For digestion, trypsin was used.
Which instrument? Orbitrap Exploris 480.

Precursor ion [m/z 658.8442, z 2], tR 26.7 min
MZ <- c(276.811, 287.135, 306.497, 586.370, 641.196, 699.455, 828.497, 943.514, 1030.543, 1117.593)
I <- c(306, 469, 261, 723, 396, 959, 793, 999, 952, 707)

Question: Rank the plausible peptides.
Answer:
1. AGASSDEINAIIR	0.99

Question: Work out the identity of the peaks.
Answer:
  287.14 b4
  586.37 y5
  699.46 y6
  828.50 y7
  943.51 y8
  1030.54 y9
  1117.59 y10